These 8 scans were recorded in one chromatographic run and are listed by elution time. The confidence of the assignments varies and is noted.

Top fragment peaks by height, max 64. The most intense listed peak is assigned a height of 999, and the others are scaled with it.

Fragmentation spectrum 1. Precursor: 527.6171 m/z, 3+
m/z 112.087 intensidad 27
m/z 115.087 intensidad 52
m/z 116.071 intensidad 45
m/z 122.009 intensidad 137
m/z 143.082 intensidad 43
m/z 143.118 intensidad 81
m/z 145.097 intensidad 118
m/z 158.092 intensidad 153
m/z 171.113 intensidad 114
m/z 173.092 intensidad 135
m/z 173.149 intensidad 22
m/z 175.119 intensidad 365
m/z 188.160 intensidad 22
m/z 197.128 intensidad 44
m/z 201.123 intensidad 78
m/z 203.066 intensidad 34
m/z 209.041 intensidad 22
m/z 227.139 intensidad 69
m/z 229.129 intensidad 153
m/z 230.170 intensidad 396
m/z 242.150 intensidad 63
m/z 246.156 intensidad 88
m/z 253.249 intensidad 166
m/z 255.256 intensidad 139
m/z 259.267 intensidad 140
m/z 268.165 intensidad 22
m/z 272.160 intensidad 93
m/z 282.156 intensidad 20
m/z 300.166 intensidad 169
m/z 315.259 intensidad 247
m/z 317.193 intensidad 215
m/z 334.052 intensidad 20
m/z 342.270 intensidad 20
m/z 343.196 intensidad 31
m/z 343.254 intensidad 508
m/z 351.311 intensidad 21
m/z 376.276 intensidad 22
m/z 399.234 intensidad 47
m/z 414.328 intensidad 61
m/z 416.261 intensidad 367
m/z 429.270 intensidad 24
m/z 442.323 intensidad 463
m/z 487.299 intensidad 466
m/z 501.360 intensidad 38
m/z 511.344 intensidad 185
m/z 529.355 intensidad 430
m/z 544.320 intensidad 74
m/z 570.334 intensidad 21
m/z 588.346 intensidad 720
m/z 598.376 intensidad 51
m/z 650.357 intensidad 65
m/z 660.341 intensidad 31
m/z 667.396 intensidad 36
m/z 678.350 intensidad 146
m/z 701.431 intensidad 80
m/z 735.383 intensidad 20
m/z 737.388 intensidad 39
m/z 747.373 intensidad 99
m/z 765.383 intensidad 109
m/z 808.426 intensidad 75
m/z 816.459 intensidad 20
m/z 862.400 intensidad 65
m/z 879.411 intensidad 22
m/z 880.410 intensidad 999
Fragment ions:
imm. R-NH3: 112.087
internal AA-CO: 115.087
internal AA: 143.082
internal AV-CO: 143.118
internal TA-CO: 145.097
y1-NH3: 158.092
internal AV: 171.113
internal TA: 173.092
y1: 175.119
internal SD: 203.066
y2-NH3: 229.129
tag ion: 230.170
internal AVA: 242.150
y2: 246.156
internal TAV: 272.160
y3-NH3: 300.166
a1: 315.259
y3: 317.193
internal TAVA: 343.196
b1: 343.254
y4-NH3: 399.234
a2: 414.328
y4: 416.261
b2: 442.323
y5: 487.299
a3: 501.360
b3-H2O: 511.344
b3: 529.355
y6-H2O: 570.334
y6: 588.346
a4: 650.357
b4-H2O: 660.341
b4: 678.350
y7: 701.431
a5: 737.388
b5-H2O: 747.373
b5: 765.383
y8: 816.459
b6-H2O: 862.400
b6: 880.410
Best hit: [+229.1629]-IVSC[+45.9877]SDITAVAAR (90%)

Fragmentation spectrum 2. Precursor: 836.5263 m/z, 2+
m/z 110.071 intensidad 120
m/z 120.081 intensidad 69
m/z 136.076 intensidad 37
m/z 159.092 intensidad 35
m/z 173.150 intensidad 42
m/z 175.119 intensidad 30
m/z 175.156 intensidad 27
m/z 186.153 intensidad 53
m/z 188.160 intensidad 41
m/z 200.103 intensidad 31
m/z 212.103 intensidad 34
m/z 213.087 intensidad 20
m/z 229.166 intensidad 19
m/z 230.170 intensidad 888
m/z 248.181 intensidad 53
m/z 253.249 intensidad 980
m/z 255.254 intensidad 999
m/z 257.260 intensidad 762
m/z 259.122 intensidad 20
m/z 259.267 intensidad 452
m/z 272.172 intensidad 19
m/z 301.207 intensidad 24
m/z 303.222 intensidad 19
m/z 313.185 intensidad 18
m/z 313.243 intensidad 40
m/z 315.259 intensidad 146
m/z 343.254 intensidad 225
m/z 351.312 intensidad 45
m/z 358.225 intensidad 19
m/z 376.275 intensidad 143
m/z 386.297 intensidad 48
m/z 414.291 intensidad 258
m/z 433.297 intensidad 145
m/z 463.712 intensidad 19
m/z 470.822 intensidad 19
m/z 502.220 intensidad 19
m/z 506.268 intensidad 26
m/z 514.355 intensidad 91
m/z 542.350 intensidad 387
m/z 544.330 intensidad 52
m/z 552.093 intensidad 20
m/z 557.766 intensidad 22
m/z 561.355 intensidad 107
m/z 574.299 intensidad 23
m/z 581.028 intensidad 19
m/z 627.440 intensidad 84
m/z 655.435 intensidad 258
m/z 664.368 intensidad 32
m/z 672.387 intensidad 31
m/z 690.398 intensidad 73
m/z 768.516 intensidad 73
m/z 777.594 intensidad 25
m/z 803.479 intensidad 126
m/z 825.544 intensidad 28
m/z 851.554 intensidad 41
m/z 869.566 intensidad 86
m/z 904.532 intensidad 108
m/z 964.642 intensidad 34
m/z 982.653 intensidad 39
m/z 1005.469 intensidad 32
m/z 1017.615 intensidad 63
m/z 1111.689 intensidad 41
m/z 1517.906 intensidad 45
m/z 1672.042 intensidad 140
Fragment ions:
tag ion: 230.170
internal AQL: 313.185
a1: 315.259
b1: 343.254
y1: 376.275
a2: 386.297
b2: 414.291
y2: 433.297
a3: 514.355
b3: 542.350
y3-NH3: 544.330
y3: 561.355
a4: 627.440
b4: 655.435
y4-H2O: 672.387
y4: 690.398
b5: 768.516
y5: 803.479
b6-H2O: 851.554
b6: 869.566
y6: 904.532
b7-H2O: 964.642
b7: 982.653
y7: 1017.615
b8: 1111.689
precursor: 1672.042
Best hit: [+229.1629]-LAQLITLEQGK[+229.1629] (90%)
Formula: C70[13C]8H136N16[15N]2O21
Matched intensity: 46%
Bonds covered: 10 of 10

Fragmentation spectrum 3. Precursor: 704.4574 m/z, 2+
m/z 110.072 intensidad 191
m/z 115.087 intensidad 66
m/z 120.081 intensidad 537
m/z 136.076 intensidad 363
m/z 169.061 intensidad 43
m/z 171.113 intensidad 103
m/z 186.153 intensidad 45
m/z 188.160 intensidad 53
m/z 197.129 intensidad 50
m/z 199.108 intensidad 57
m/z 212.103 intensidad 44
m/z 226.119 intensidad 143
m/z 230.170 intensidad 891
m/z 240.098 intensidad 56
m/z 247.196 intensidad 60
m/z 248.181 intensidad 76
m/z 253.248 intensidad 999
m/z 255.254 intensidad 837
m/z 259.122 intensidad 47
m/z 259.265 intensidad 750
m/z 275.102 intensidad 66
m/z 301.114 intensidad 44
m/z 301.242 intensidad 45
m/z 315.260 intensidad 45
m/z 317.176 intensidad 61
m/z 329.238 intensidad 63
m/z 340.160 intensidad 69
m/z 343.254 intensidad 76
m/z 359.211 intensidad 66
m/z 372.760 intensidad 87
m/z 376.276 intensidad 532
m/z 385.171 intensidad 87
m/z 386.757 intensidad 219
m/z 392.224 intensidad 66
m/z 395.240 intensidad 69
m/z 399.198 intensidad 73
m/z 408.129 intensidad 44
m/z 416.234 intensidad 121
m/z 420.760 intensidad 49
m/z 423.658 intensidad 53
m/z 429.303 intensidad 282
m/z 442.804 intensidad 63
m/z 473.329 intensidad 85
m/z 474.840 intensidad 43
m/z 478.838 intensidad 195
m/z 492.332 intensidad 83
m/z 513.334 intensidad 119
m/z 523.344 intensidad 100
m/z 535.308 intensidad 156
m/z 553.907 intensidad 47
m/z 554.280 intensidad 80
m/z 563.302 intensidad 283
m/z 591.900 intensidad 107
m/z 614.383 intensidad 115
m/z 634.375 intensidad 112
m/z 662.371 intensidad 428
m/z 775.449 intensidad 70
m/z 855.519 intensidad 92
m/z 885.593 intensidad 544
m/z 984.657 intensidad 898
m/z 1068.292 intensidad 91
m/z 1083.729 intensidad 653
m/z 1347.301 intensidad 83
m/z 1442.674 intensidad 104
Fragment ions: no assignments
Best hit: no peptide assigned

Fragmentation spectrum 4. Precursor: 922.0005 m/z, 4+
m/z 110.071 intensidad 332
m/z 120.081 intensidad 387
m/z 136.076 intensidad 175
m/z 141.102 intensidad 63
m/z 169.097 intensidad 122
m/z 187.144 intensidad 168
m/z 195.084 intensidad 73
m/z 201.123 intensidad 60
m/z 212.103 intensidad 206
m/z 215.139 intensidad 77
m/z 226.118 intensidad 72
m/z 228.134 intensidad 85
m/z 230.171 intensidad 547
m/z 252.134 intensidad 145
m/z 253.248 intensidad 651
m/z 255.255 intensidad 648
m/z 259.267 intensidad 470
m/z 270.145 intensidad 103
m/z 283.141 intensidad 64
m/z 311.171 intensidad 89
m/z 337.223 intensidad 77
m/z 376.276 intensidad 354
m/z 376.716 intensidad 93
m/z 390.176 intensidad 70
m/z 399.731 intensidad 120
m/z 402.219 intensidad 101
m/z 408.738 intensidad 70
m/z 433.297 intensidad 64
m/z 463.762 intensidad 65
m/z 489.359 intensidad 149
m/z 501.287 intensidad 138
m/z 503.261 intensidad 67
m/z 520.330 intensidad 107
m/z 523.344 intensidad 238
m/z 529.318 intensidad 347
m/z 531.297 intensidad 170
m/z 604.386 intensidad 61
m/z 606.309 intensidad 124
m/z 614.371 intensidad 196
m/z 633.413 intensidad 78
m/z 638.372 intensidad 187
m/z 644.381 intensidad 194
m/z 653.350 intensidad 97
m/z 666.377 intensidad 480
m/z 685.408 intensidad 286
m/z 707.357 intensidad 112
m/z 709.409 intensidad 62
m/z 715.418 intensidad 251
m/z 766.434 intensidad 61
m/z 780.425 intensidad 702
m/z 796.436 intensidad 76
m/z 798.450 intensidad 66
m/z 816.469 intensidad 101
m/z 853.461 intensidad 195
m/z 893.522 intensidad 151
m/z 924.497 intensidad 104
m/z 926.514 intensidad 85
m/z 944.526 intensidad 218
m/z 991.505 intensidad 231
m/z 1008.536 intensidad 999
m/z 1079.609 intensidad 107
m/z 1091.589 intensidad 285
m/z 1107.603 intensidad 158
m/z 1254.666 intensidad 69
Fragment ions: no assignments
Best hit: unidentified

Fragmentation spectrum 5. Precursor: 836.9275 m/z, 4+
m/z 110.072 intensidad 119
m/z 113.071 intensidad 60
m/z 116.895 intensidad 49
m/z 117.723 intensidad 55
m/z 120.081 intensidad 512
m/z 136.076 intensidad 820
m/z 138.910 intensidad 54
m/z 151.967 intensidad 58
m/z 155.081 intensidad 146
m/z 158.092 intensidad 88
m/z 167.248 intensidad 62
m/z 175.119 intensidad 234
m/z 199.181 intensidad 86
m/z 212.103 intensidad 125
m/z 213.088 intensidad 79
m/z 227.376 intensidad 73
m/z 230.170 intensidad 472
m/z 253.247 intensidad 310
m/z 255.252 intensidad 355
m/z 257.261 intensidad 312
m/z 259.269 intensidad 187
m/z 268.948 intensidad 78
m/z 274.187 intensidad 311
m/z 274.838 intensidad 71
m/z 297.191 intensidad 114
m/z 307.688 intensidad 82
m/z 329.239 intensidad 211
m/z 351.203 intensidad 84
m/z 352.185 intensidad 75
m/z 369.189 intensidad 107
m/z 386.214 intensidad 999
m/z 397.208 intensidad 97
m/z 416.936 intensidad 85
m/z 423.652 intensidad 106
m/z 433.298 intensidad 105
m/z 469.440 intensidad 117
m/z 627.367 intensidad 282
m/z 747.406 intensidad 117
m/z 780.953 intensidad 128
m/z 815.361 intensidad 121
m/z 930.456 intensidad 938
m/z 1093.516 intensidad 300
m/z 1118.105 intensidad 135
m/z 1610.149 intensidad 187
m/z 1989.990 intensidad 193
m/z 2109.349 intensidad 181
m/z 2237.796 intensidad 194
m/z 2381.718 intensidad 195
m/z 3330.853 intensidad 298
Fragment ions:
imm. F: 120.081
imm. Y: 136.076
internal GP: 155.081
y1-NH3: 158.092
y1: 175.119
internal PN: 212.103
internal DP: 213.088
tag ion: 230.170
b1: 329.239
y3-NH3: 369.189
y3: 386.214
internal PGLE: 397.208
b4: 627.367
y7: 815.361
b7: 930.456
b8: 1093.516
Best hit: [+229.1629]-VPSNMGDYFLGPGLEQLIQQLAENDPNR (90%)
Formula: C144[13C]4H231N38[15N]O47S
Matched intensity: 54%
Bonds covered: 7 of 27

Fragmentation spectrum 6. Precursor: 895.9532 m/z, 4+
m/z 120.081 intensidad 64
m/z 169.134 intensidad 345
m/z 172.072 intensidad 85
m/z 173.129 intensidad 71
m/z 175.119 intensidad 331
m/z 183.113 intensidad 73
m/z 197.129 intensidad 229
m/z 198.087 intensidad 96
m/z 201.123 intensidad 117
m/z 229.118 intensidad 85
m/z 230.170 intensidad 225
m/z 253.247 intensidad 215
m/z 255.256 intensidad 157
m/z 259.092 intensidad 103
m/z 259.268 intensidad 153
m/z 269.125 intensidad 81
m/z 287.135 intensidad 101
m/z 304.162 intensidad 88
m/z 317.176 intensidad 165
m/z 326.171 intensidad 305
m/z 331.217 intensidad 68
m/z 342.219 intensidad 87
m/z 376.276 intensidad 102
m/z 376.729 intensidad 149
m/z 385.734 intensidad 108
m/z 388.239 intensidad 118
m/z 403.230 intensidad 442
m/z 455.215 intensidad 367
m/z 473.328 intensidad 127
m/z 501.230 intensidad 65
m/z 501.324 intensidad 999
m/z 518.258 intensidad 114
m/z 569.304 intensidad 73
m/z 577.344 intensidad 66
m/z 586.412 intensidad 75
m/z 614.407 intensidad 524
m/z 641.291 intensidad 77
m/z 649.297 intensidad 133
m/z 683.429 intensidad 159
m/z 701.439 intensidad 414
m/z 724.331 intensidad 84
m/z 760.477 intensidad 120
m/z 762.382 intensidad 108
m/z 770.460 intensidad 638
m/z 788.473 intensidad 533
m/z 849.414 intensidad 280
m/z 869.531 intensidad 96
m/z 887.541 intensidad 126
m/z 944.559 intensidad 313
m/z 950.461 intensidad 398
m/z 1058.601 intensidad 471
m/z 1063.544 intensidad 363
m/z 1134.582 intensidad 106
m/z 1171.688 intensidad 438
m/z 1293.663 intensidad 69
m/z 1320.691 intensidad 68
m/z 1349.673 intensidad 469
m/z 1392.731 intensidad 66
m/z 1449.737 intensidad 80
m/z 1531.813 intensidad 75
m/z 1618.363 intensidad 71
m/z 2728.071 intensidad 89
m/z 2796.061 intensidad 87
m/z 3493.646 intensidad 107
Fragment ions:
internal PV-CO: 169.134
internal GN: 172.072
internal IS-CO: 173.129
y1: 175.119
internal IS-H2O: 183.113
internal PV: 197.129
internal IS: 201.123
internal VE: 229.118
tag ion: 230.170
internal EE: 259.092
y2-NH3: 287.135
y2: 304.162
internal PVE: 326.171
b1: 331.217
b2: 388.239
y3: 403.230
internal PVEE: 455.215
a3: 473.328
y4-NH3: 501.230
b3: 501.324
y4: 518.258
a4: 586.412
b4: 614.407
internal PVEEW: 641.291
y5: 649.297
b5-H2O: 683.429
b5: 701.439
a6: 760.477
y6: 762.382
b6-H2O: 770.460
b6: 788.473
y7: 849.414
b7-H2O: 869.531
b7: 887.541
b8: 944.559
y8: 950.461
b9: 1058.601
y9: 1063.544
y10: 1134.582
b10: 1171.688
b11: 1320.691
y13: 1349.673
Best hit: [+229.1629]-TGLISSVGNLC[+45.9877]APVEEWTVGGTALTSLMDVER (90%)

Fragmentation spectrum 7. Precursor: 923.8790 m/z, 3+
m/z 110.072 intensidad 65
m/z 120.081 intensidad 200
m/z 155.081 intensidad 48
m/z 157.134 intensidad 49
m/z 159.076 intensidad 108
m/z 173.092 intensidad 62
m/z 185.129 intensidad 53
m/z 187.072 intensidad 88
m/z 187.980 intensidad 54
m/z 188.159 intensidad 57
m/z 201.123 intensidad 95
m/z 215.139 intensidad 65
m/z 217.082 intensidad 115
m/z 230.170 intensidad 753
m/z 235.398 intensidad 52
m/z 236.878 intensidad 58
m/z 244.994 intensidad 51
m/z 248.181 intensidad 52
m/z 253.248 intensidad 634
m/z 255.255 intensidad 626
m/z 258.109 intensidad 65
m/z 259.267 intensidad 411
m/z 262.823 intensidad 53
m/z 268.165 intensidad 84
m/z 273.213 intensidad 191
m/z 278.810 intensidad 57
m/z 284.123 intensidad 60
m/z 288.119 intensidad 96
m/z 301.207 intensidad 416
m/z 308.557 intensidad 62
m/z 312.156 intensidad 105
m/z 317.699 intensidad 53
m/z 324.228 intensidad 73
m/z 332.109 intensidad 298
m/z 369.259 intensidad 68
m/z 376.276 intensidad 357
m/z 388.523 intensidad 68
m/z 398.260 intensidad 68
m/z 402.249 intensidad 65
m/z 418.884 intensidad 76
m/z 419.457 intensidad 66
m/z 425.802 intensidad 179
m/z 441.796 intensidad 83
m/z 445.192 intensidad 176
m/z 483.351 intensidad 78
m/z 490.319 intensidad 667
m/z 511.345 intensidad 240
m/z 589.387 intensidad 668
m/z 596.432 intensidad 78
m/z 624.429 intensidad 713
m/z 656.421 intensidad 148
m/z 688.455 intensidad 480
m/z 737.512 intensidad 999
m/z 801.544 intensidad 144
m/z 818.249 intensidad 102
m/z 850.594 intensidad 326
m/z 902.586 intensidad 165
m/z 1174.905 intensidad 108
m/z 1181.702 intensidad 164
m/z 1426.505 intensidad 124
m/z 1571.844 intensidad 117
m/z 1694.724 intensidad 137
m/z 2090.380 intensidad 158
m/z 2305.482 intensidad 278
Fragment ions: no assignments
Best hit: unknown

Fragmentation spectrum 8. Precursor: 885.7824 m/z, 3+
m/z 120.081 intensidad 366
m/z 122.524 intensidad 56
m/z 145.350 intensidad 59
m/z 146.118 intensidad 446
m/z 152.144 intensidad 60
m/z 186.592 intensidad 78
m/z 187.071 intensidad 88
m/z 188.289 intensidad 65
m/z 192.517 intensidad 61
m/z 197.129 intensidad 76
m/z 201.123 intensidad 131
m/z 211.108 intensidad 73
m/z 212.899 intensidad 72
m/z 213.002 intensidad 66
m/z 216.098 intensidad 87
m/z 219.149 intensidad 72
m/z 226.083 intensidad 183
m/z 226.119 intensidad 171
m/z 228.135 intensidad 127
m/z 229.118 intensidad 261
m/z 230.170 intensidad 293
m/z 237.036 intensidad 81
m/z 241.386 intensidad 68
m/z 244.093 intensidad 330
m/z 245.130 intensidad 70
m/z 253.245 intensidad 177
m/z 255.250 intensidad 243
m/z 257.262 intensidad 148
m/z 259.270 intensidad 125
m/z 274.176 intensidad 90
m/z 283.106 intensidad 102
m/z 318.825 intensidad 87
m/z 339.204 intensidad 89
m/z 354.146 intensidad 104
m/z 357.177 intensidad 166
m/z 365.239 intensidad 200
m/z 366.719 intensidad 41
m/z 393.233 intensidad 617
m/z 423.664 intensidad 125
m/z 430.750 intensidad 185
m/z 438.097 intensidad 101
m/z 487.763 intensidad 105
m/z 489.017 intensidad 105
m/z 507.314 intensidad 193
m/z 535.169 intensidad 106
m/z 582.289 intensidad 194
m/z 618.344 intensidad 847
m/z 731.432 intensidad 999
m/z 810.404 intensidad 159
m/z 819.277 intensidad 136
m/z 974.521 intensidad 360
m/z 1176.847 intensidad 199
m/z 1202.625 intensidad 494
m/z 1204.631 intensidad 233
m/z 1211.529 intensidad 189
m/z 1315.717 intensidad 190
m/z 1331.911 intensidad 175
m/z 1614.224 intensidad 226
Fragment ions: no assignments
Best hit: not identified

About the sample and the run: Sampled organism(s): Lathyrus oleraceus subsp. oleraceus. Yellow pea seeds were treated with radio frequency processing and the protein isolate was analysed by TMT-labelled global proteomics. Runs are fractions of two TMT plexes; the mixed conditions are labelled within each run. Conditions of this sample: material: seed protein isolate. Digest: trypsin. Run on Q Exactive.